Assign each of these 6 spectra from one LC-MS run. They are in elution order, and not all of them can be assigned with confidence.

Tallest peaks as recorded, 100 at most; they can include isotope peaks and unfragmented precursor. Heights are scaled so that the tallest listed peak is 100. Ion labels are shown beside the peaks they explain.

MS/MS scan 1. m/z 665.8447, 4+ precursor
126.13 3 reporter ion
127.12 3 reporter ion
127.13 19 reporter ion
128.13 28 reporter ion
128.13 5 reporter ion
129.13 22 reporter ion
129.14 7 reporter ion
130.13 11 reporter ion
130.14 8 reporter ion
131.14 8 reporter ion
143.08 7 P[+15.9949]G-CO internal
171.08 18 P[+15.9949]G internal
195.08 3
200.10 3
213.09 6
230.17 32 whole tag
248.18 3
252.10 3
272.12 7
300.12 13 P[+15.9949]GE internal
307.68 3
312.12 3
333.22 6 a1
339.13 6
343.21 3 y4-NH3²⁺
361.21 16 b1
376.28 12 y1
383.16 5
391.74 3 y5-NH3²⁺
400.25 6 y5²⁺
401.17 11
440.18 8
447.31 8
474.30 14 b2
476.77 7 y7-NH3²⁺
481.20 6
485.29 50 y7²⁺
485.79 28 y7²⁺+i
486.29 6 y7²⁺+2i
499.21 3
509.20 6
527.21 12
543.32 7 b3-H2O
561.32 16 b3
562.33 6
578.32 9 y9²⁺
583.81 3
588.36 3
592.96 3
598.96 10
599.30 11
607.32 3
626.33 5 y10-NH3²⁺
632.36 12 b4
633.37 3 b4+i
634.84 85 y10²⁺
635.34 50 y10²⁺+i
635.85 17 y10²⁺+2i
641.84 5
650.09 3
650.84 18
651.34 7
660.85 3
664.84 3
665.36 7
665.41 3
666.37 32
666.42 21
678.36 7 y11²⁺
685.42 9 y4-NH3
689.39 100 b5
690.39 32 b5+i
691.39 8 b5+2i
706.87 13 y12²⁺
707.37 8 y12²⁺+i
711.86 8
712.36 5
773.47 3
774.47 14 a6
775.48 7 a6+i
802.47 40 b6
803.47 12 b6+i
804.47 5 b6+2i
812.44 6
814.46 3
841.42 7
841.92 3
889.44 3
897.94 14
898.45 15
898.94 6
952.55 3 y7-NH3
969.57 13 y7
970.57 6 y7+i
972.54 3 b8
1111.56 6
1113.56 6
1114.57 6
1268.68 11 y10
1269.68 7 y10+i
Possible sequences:
1) [+229.1629]-MISAGLP[+15.9949]GEM[+15.9949]GSP[+15.9949]GEP[+15.9949]GPP[+15.9949]GRK[+229.1629] [0.40]
Neutral mass: 2659.350 Da

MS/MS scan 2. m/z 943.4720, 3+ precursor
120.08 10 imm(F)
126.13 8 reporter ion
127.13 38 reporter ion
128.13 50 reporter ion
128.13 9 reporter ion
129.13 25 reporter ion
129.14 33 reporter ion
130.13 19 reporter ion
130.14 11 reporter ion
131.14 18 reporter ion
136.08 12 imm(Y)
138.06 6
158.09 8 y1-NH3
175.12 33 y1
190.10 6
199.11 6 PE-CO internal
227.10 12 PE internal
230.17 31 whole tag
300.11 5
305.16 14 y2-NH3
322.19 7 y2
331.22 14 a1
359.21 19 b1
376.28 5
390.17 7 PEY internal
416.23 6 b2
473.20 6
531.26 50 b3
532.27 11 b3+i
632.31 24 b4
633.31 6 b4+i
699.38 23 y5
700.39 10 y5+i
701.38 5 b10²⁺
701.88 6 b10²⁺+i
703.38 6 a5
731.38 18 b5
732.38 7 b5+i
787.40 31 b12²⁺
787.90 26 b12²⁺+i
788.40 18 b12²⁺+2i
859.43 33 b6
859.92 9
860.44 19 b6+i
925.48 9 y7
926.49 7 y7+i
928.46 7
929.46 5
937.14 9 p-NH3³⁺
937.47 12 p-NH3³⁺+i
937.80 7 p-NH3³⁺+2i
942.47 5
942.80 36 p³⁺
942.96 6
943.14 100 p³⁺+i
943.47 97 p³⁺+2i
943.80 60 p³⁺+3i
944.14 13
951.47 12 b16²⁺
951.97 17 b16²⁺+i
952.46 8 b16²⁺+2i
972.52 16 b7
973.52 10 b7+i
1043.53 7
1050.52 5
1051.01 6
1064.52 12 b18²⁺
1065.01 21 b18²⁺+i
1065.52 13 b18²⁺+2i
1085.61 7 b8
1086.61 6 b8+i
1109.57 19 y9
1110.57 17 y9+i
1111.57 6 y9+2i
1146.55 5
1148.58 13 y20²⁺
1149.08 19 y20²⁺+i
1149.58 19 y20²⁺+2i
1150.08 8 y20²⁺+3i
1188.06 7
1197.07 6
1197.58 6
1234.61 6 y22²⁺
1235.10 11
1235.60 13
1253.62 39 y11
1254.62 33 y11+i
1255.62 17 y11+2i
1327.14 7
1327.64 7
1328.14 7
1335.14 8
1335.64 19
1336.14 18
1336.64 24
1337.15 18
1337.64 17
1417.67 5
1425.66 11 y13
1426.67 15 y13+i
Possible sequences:
1) [+229.1629]-EGDTVQLLC[+57.0215]RGDGSPSPEYTLFR via the M+2 peak [0.99]
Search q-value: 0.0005; Neutral mass: 2827.394 Da (M+2 peak)

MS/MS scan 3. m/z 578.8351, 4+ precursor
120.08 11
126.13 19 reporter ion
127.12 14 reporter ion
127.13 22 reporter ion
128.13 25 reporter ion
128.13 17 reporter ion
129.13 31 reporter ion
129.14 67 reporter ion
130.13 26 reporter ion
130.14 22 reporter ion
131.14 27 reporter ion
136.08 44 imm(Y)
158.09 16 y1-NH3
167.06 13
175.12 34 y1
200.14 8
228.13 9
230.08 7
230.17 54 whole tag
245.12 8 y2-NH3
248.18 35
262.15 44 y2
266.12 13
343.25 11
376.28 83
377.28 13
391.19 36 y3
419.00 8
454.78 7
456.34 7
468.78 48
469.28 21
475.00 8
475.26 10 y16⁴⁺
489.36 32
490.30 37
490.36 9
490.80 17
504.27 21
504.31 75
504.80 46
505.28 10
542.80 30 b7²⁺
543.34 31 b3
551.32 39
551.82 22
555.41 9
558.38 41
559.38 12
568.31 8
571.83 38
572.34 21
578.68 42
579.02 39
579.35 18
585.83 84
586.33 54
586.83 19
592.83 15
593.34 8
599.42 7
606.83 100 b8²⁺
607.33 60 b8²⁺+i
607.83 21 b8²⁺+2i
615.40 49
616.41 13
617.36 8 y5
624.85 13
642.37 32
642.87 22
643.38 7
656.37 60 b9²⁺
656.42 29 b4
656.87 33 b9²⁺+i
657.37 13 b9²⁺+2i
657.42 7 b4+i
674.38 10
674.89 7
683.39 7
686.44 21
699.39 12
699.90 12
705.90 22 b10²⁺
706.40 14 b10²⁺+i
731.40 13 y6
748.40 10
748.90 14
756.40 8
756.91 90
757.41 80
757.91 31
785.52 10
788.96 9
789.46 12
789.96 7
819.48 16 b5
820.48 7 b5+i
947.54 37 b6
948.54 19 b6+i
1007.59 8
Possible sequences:
1) [+229.1629]-ALEIYQHQVVVANILESR via the M+1 peak [0.90]
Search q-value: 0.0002; Neutral mass: 2311.311 Da (M+1 peak)

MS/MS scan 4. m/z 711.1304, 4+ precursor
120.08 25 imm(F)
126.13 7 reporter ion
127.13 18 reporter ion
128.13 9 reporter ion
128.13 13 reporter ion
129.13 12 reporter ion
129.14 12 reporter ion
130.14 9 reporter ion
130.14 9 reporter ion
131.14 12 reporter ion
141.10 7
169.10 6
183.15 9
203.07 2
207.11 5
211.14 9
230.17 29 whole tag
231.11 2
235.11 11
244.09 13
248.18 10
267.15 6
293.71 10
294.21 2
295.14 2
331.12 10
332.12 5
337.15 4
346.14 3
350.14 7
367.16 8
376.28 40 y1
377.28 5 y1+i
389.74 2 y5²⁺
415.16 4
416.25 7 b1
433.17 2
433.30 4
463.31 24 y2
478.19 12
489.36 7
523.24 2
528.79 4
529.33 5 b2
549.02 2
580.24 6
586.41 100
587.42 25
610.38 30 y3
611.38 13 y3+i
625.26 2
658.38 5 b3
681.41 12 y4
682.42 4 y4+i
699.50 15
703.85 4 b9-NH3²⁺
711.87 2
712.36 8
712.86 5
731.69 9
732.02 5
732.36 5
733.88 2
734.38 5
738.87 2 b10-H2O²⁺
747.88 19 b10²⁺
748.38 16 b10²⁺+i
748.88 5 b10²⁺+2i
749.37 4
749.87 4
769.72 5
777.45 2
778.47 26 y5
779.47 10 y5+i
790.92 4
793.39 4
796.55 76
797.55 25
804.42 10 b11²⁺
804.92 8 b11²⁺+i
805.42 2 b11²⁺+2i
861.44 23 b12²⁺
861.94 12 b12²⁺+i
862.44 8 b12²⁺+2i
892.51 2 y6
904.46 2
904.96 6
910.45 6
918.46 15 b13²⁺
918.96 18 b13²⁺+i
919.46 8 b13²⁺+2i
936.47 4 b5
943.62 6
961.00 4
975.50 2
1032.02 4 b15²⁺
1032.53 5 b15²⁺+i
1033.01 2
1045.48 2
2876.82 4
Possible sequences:
1) [+229.1629]-WIEYDRTETAINNLNPAFSK[+229.1629] via the M+1 peak [0.99]
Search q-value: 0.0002; Neutral mass: 2840.492 Da (M+1 peak)

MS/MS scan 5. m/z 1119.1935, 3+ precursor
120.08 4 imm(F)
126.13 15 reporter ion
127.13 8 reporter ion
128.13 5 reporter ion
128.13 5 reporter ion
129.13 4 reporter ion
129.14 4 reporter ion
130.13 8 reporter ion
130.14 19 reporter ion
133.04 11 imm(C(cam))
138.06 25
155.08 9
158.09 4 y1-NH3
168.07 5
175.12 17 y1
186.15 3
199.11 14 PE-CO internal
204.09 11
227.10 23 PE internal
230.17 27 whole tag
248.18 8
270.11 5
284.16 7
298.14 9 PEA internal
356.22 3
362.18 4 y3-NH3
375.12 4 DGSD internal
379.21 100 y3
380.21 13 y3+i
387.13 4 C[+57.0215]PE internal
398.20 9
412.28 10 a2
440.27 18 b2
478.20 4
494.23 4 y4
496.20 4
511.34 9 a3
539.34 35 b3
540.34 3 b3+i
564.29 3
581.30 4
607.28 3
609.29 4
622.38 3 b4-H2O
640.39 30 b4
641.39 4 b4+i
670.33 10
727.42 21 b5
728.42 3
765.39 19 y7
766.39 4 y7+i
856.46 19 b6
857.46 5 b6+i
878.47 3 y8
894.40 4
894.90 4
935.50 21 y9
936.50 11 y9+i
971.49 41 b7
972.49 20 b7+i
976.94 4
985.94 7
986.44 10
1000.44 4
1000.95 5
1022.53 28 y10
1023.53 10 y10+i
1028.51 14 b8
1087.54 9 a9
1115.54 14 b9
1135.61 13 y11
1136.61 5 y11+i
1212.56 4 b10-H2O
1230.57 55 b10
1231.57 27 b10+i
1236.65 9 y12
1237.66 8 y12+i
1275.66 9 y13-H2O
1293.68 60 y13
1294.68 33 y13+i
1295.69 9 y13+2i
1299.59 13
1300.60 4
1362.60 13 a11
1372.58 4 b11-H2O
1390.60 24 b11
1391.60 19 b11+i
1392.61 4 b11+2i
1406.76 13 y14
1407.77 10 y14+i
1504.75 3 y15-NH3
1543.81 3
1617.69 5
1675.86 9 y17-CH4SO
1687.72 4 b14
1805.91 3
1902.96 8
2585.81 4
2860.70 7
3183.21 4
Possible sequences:
1) [+229.1629]-E[-18.0106]VVTSEDGSDC[+57.0215]PEAM[+15.9949]DLGTLSGIGTLDGFR [0.85]
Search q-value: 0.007; Neutral mass: 3354.559 Da

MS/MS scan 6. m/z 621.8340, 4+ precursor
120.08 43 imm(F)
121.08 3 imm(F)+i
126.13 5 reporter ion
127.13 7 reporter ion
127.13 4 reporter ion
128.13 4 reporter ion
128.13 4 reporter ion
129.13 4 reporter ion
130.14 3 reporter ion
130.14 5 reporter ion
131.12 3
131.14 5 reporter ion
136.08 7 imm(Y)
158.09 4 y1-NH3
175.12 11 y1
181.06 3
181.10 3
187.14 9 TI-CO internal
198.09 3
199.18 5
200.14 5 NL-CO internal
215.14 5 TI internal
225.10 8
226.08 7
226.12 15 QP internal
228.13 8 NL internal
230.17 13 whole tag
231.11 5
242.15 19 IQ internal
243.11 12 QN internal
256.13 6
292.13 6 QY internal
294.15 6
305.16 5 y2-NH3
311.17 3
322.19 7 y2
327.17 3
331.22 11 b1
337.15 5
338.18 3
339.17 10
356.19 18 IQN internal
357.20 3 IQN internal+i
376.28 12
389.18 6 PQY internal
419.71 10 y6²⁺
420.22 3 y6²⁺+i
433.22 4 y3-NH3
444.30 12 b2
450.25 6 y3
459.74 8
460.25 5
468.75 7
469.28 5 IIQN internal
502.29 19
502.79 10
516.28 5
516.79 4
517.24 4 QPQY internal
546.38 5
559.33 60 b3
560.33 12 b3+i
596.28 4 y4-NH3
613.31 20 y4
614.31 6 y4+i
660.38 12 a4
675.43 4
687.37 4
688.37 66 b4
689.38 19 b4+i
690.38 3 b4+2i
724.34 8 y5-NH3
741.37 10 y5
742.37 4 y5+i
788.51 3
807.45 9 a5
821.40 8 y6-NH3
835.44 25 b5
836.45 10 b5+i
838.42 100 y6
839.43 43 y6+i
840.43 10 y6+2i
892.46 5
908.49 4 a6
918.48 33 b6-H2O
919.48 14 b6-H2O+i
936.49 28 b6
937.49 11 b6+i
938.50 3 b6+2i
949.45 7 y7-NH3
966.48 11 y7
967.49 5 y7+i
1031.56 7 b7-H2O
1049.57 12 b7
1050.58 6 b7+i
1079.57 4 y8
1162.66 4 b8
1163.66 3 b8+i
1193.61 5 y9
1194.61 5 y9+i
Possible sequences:
1) [+229.1629]-TLDEFTIIQNLQPQYQFR via the M+1 peak [0.99]
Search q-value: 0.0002; Neutral mass: 2483.307 Da (M+1 peak)

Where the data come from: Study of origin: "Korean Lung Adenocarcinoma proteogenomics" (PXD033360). Sampled organism(s): Homo sapiens. Recorded for this sample: material: lung tissue; clinical group: never-smoker lung adenocarcinoma without EGFR or ALK alteration; extract: tryptic peptides, high-pH reversed-phase fraction, global proteome; fraction: 6. The proteins had been digested by trypsin. Fragmentation was carried out by HCD, with Q Exactive as the instrument.